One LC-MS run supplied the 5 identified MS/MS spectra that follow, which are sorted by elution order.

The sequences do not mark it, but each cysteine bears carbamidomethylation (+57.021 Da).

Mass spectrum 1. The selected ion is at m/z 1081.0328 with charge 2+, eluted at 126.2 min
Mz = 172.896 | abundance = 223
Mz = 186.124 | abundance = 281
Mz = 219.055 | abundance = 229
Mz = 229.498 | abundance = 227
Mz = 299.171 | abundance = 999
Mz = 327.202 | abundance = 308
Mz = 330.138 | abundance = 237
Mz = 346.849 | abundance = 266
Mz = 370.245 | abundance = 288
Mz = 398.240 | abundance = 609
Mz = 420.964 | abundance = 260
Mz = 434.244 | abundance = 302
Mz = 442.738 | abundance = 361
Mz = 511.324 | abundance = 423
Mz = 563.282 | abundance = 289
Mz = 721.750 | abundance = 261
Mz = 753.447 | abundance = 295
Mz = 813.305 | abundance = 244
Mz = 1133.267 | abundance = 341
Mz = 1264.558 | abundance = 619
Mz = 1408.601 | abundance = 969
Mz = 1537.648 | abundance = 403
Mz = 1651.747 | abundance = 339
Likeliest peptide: AINVLLEGSPDTDSWEMVGK 90%
PTMs: none; Calculated monoisotopic mass: 2160.0409 Da; Organism: Dicentrarchus labrax; Residues whose order the peaks leave open: A1-N3, G8-S9, P10-W15, M17-K20
Peak annotations:
Mz = 172.896 | abundance = 223 | ann = n/a
Mz = 186.124 | abundance = 281 | ann = y2-18
Mz = 219.055 | abundance = 229 | ann = n/a
Mz = 229.498 | abundance = 227 | ann = n/a
Mz = 299.171 | abundance = 999 | ann = b3
Mz = 327.202 | abundance = 308 | ann = int INV
Mz = 330.138 | abundance = 237 | ann = n/a
Mz = 346.849 | abundance = 266 | ann = n/a
Mz = 370.245 | abundance = 288 | ann = a4
Mz = 398.240 | abundance = 609 | ann = b4
Mz = 420.964 | abundance = 260 | ann = n/a
Mz = 434.244 | abundance = 302 | ann = y4
Mz = 442.738 | abundance = 361 | ann = n/a
Mz = 511.324 | abundance = 423 | ann = b5
Mz = 563.282 | abundance = 289 | ann = y5
Mz = 721.750 | abundance = 261 | ann = n/a
Mz = 753.447 | abundance = 295 | ann = b7
Mz = 813.305 | abundance = 244 | ann = n/a
Mz = 1133.267 | abundance = 341 | ann = n/a
Mz = 1264.558 | abundance = 619 | ann = y11
Mz = 1408.601 | abundance = 969 | ann = y13
Mz = 1537.648 | abundance = 403 | ann = y14
Mz = 1651.747 | abundance = 339 | ann = n/a

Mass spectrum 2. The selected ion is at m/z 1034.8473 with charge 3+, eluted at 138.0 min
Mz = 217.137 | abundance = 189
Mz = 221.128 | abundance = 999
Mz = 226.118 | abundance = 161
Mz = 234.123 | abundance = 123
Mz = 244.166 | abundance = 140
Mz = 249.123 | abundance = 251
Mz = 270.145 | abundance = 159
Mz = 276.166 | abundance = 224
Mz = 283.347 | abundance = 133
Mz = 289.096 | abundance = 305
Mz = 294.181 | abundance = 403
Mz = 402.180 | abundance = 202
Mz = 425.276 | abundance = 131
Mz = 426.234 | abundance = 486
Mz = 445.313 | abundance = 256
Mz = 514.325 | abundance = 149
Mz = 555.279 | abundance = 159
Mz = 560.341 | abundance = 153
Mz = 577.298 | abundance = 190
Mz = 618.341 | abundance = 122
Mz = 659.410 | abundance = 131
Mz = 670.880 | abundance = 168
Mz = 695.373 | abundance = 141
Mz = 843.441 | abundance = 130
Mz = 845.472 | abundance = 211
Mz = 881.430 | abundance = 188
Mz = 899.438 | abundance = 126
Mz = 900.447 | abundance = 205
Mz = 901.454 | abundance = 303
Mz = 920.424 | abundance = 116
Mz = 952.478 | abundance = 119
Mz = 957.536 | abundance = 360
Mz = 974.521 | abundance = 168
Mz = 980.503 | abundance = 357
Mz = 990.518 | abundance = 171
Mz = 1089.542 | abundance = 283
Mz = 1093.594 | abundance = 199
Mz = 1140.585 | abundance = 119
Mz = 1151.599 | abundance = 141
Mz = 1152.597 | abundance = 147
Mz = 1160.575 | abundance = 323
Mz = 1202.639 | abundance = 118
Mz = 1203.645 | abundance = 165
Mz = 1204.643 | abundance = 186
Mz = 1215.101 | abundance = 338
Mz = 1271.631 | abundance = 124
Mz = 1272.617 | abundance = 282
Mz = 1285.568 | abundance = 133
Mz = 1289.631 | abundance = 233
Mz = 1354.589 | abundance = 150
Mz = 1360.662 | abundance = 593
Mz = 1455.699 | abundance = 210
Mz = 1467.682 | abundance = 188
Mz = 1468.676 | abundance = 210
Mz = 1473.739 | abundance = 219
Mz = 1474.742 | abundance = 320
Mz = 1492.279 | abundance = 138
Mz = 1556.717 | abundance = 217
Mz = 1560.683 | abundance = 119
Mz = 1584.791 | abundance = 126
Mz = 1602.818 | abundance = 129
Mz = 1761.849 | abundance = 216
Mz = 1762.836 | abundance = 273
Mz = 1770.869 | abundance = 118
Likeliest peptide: TFPTINPATGEVICQIAEADEADVDKAVK 90%
PTMs: only the fixed ones; Calculated monoisotopic mass: 3101.5227 Da; Organism: Dicentrarchus labrax; Residues whose order the peaks leave open: T1-F2, P3-N6, P7-I13, C14-Q15, A22-D23, K26-K29
Peak annotations:
Mz = 217.137 | abundance = 189 | ann = n/a
Mz = 221.128 | abundance = 999 | ann = a2
Mz = 226.118 | abundance = 161 | ann = n/a
Mz = 234.123 | abundance = 123 | ann = n/a
Mz = 244.166 | abundance = 140 | ann = n/a
Mz = 249.123 | abundance = 251 | ann = b2
Mz = 270.145 | abundance = 159 | ann = int PAT
Mz = 276.166 | abundance = 224 | ann = n/a
Mz = 283.347 | abundance = 133 | ann = n/a
Mz = 289.096 | abundance = 305 | ann = n/a
Mz = 294.181 | abundance = 403 | ann = n/a
Mz = 402.180 | abundance = 202 | ann = int ICQ
Mz = 425.276 | abundance = 131 | ann = n/a
Mz = 426.234 | abundance = 486 | ann = int PTIN
Mz = 445.313 | abundance = 256 | ann = y4
Mz = 514.325 | abundance = 149 | ann = n/a
Mz = 555.279 | abundance = 159 | ann = int PATGEV
Mz = 560.341 | abundance = 153 | ann = y5
Mz = 577.298 | abundance = 190 | ann = n/a
Mz = 618.341 | abundance = 122 | ann = n/a
Mz = 659.410 | abundance = 131 | ann = y6
Mz = 670.880 | abundance = 168 | ann = n/a
Mz = 695.373 | abundance = 141 | ann = n/a
Mz = 843.441 | abundance = 130 | ann = n/a
Mz = 845.472 | abundance = 211 | ann = y8
Mz = 881.430 | abundance = 188 | ann = y16^2
Mz = 899.438 | abundance = 126 | ann = n/a
Mz = 900.447 | abundance = 205 | ann = n/a
Mz = 901.454 | abundance = 303 | ann = n/a
Mz = 920.424 | abundance = 116 | ann = n/a
Mz = 952.478 | abundance = 119 | ann = n/a
Mz = 957.536 | abundance = 360 | ann = n/a
Mz = 974.521 | abundance = 168 | ann = y9
Mz = 980.503 | abundance = 357 | ann = n/a
Mz = 990.518 | abundance = 171 | ann = n/a
Mz = 1089.542 | abundance = 283 | ann = y10
Mz = 1093.594 | abundance = 199 | ann = n/a
Mz = 1140.585 | abundance = 119 | ann = n/a
Mz = 1151.599 | abundance = 141 | ann = n/a
Mz = 1152.597 | abundance = 147 | ann = n/a
Mz = 1160.575 | abundance = 323 | ann = y11
Mz = 1202.639 | abundance = 118 | ann = n/a
Mz = 1203.645 | abundance = 165 | ann = n/a
Mz = 1204.643 | abundance = 186 | ann = n/a
Mz = 1215.101 | abundance = 338 | ann = y23^2
Mz = 1271.631 | abundance = 124 | ann = y12-18
Mz = 1272.617 | abundance = 282 | ann = y12-17
Mz = 1285.568 | abundance = 133 | ann = n/a
Mz = 1289.631 | abundance = 233 | ann = y12
Mz = 1354.589 | abundance = 150 | ann = n/a
Mz = 1360.662 | abundance = 593 | ann = y13
Mz = 1455.699 | abundance = 210 | ann = n/a
Mz = 1467.682 | abundance = 188 | ann = n/a
Mz = 1468.676 | abundance = 210 | ann = n/a
Mz = 1473.739 | abundance = 219 | ann = y14
Mz = 1474.742 | abundance = 320 | ann = y14 iso1
Mz = 1492.279 | abundance = 138 | ann = n/a
Mz = 1556.717 | abundance = 217 | ann = n/a
Mz = 1560.683 | abundance = 119 | ann = n/a
Mz = 1584.791 | abundance = 126 | ann = y15-17
Mz = 1602.818 | abundance = 129 | ann = n/a
Mz = 1761.849 | abundance = 216 | ann = y16
Mz = 1762.836 | abundance = 273 | ann = n/a
Mz = 1770.869 | abundance = 118 | ann = n/a

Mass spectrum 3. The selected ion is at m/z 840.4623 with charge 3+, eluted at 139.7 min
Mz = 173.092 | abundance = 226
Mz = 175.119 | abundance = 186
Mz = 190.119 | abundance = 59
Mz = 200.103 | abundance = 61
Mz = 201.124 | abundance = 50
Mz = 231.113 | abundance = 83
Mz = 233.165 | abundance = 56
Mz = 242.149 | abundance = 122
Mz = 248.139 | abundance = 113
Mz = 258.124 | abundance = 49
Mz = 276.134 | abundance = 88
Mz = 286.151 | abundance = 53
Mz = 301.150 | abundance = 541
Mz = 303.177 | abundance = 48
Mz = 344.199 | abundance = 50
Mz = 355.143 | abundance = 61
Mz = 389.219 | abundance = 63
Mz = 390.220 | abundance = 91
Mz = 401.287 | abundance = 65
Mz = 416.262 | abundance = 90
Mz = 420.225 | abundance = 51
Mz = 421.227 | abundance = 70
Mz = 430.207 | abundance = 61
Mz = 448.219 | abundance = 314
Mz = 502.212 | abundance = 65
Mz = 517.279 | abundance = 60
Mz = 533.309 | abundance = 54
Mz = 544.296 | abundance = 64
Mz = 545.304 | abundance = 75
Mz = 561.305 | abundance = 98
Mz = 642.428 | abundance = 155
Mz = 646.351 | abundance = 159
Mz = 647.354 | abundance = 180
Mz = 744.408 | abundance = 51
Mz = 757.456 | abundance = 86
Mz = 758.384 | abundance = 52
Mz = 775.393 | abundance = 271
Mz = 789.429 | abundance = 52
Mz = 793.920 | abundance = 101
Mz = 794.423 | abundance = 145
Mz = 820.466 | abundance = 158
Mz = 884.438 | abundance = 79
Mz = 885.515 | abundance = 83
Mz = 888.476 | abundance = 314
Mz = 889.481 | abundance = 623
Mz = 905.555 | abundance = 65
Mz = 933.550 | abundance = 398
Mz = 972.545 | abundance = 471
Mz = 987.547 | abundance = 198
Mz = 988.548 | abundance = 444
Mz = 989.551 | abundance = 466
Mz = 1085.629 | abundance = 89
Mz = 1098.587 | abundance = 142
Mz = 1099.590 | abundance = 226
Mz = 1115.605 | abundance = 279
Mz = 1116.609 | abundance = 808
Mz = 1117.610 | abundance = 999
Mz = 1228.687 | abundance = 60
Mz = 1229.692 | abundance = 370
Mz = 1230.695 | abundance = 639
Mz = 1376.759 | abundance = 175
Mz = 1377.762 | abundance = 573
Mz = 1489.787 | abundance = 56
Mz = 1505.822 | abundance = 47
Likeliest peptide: LQLGTHGLLPPCFISQDIQLLR 99%
PTMs: only the fixed ones; Calculated monoisotopic mass: 2518.3730 Da; Organism: Dicentrarchus labrax; Residues whose order the peaks leave open: L1-Q2, L3-L8, P11-F13, I18-Q19
Peak annotations:
Mz = 173.092 | abundance = 226 | ann = n/a
Mz = 175.119 | abundance = 186 | ann = y1
Mz = 190.119 | abundance = 59 | ann = n/a
Mz = 200.103 | abundance = 61 | ann = n/a
Mz = 201.124 | abundance = 50 | ann = n/a
Mz = 231.113 | abundance = 83 | ann = n/a
Mz = 233.165 | abundance = 56 | ann = n/a
Mz = 242.149 | abundance = 122 | ann = b2
Mz = 248.139 | abundance = 113 | ann = n/a
Mz = 258.124 | abundance = 49 | ann = n/a
Mz = 276.134 | abundance = 88 | ann = n/a
Mz = 286.151 | abundance = 53 | ann = n/a
Mz = 301.150 | abundance = 541 | ann = n/a
Mz = 303.177 | abundance = 48 | ann = n/a
Mz = 344.199 | abundance = 50 | ann = n/a
Mz = 355.143 | abundance = 61 | ann = int PPC
Mz = 389.219 | abundance = 63 | ann = n/a
Mz = 390.220 | abundance = 91 | ann = n/a
Mz = 401.287 | abundance = 65 | ann = y3
Mz = 416.262 | abundance = 90 | ann = n/a
Mz = 420.225 | abundance = 51 | ann = n/a
Mz = 421.227 | abundance = 70 | ann = n/a
Mz = 430.207 | abundance = 61 | ann = n/a
Mz = 448.219 | abundance = 314 | ann = n/a
Mz = 502.212 | abundance = 65 | ann = int PPCF
Mz = 517.279 | abundance = 60 | ann = n/a
Mz = 533.309 | abundance = 54 | ann = n/a
Mz = 544.296 | abundance = 64 | ann = n/a
Mz = 545.304 | abundance = 75 | ann = n/a
Mz = 561.305 | abundance = 98 | ann = n/a
Mz = 642.428 | abundance = 155 | ann = y5
Mz = 646.351 | abundance = 159 | ann = n/a
Mz = 647.354 | abundance = 180 | ann = n/a
Mz = 744.408 | abundance = 51 | ann = n/a
Mz = 757.456 | abundance = 86 | ann = y6
Mz = 758.384 | abundance = 52 | ann = n/a
Mz = 775.393 | abundance = 271 | ann = n/a
Mz = 789.429 | abundance = 52 | ann = n/a
Mz = 793.920 | abundance = 101 | ann = y13^2
Mz = 794.423 | abundance = 145 | ann = y13^2 iso1
Mz = 820.466 | abundance = 158 | ann = b8
Mz = 884.438 | abundance = 79 | ann = n/a
Mz = 885.515 | abundance = 83 | ann = y7
Mz = 888.476 | abundance = 314 | ann = n/a
Mz = 889.481 | abundance = 623 | ann = n/a
Mz = 905.555 | abundance = 65 | ann = a9
Mz = 933.550 | abundance = 398 | ann = b9
Mz = 972.545 | abundance = 471 | ann = y8
Mz = 987.547 | abundance = 198 | ann = n/a
Mz = 988.548 | abundance = 444 | ann = n/a
Mz = 989.551 | abundance = 466 | ann = n/a
Mz = 1085.629 | abundance = 89 | ann = y9
Mz = 1098.587 | abundance = 142 | ann = n/a
Mz = 1099.590 | abundance = 226 | ann = n/a
Mz = 1115.605 | abundance = 279 | ann = n/a
Mz = 1116.609 | abundance = 808 | ann = n/a
Mz = 1117.610 | abundance = 999 | ann = n/a
Mz = 1228.687 | abundance = 60 | ann = n/a
Mz = 1229.692 | abundance = 370 | ann = n/a
Mz = 1230.695 | abundance = 639 | ann = n/a
Mz = 1376.759 | abundance = 175 | ann = n/a
Mz = 1377.762 | abundance = 573 | ann = n/a
Mz = 1489.787 | abundance = 56 | ann = y12
Mz = 1505.822 | abundance = 47 | ann = n/a

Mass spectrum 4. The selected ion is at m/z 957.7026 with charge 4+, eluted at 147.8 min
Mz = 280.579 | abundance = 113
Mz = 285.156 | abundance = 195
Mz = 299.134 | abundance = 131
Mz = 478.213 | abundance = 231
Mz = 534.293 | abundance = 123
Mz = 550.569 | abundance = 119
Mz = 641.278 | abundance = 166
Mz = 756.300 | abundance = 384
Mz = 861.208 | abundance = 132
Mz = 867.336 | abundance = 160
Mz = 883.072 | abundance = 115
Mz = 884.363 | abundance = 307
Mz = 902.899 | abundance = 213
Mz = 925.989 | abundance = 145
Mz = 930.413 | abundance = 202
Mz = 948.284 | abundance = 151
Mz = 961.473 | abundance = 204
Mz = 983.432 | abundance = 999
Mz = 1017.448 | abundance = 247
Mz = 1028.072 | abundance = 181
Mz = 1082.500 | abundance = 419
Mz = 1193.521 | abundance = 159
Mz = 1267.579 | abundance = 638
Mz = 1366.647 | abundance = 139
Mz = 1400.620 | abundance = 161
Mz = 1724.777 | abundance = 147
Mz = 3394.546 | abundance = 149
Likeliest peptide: SPNSLHYMSPDGLNQYLSALWSVGQVVQDYDTDK 90%
PTMs: none; Calculated monoisotopic mass: 3826.7785 Da; Organism: Dicentrarchus labrax; Residues whose order the peaks leave open: S1-N3, S4-M8, P10-Y16, L17-S22, G24-Q25, D31-K34
Peak annotations:
Mz = 280.579 | abundance = 113 | ann = n/a
Mz = 285.156 | abundance = 195 | ann = int GLN
Mz = 299.134 | abundance = 131 | ann = b3
Mz = 478.213 | abundance = 231 | ann = y4
Mz = 534.293 | abundance = 123 | ann = n/a
Mz = 550.569 | abundance = 119 | ann = n/a
Mz = 641.278 | abundance = 166 | ann = y5
Mz = 756.300 | abundance = 384 | ann = y6
Mz = 861.208 | abundance = 132 | ann = n/a
Mz = 867.336 | abundance = 160 | ann = y7-17
Mz = 883.072 | abundance = 115 | ann = n/a
Mz = 884.363 | abundance = 307 | ann = y7
Mz = 902.899 | abundance = 213 | ann = b16^2
Mz = 925.989 | abundance = 145 | ann = n/a
Mz = 930.413 | abundance = 202 | ann = b8
Mz = 948.284 | abundance = 151 | ann = n/a
Mz = 961.473 | abundance = 204 | ann = n/a
Mz = 983.432 | abundance = 999 | ann = y8
Mz = 1017.448 | abundance = 247 | ann = b9
Mz = 1028.072 | abundance = 181 | ann = n/a
Mz = 1082.500 | abundance = 419 | ann = y9
Mz = 1193.521 | abundance = 159 | ann = y10-17
Mz = 1267.579 | abundance = 638 | ann = y11
Mz = 1366.647 | abundance = 139 | ann = y12
Mz = 1400.620 | abundance = 161 | ann = n/a
Mz = 1724.777 | abundance = 147 | ann = b31-17^2
Mz = 3394.546 | abundance = 149 | ann = n/a

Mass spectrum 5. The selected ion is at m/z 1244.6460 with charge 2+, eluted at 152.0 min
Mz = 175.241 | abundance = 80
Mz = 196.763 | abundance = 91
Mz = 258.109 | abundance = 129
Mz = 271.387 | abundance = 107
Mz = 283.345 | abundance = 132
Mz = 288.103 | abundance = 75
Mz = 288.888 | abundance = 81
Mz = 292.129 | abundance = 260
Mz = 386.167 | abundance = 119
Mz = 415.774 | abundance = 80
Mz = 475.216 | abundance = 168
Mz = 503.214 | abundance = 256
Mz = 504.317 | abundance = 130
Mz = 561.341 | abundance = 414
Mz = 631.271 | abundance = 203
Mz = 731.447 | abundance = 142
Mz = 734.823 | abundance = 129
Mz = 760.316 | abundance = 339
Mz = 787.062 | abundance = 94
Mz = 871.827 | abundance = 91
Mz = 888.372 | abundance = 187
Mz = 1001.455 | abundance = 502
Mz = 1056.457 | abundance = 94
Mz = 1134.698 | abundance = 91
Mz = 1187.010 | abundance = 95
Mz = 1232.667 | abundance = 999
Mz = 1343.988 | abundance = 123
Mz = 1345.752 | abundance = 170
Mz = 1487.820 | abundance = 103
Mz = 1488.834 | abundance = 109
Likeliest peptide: [Gln->pyro-Glu]-QDIYQEQLAAIPEFQGLGPLFK 90%
PTMs: cyclisation to pyroglutamate on the N-terminus; Calculated monoisotopic mass: 2487.2686 Da; Organism: Dicentrarchus labrax; Residues whose order the peaks leave open: Q1-Y4, P12-Q15, G16-L17, P19-K22
Peak annotations:
Mz = 175.241 | abundance = 80 | ann = n/a
Mz = 196.763 | abundance = 91 | ann = n/a
Mz = 258.109 | abundance = 129 | ann = int QE
Mz = 271.387 | abundance = 107 | ann = n/a
Mz = 283.345 | abundance = 132 | ann = n/a
Mz = 288.103 | abundance = 75 | ann = n/a
Mz = 288.888 | abundance = 81 | ann = n/a
Mz = 292.129 | abundance = 260 | ann = int YQ
Mz = 386.167 | abundance = 119 | ann = int QEQ
Mz = 415.774 | abundance = 80 | ann = n/a
Mz = 475.216 | abundance = 168 | ann = a4
Mz = 503.214 | abundance = 256 | ann = b4
Mz = 504.317 | abundance = 130 | ann = y4
Mz = 561.341 | abundance = 414 | ann = y5
Mz = 631.271 | abundance = 203 | ann = b5
Mz = 731.447 | abundance = 142 | ann = y7
Mz = 734.823 | abundance = 129 | ann = n/a
Mz = 760.316 | abundance = 339 | ann = b6
Mz = 787.062 | abundance = 94 | ann = n/a
Mz = 871.827 | abundance = 91 | ann = n/a
Mz = 888.372 | abundance = 187 | ann = b7
Mz = 1001.455 | abundance = 502 | ann = b8
Mz = 1056.457 | abundance = 94 | ann = n/a
Mz = 1134.698 | abundance = 91 | ann = n/a
Mz = 1187.010 | abundance = 95 | ann = n/a
Mz = 1232.667 | abundance = 999 | ann = y11
Mz = 1343.988 | abundance = 123 | ann = n/a
Mz = 1345.752 | abundance = 170 | ann = y12
Mz = 1487.820 | abundance = 103 | ann = y14
Mz = 1488.834 | abundance = 109 | ann = y14 iso1

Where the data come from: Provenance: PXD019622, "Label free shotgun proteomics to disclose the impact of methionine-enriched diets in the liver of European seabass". This sample is of Dicentrarchus labrax origin. Liver protein extracted in urea/thiourea/CHAPS, 2-D cleanup, SP3 preparation, Trypsin/LysC digestion; nanoLC on 50 cm C18 EASY-Spray column coupled to Q Exactive, positive DDA top-10 HCD; TOP3 precursor-intensity label-free quantification. Sample conditions: material: liver; time: 85 days of feeding. Protease: trypsin. The experiment used Q Exactive as its mass spectrometer.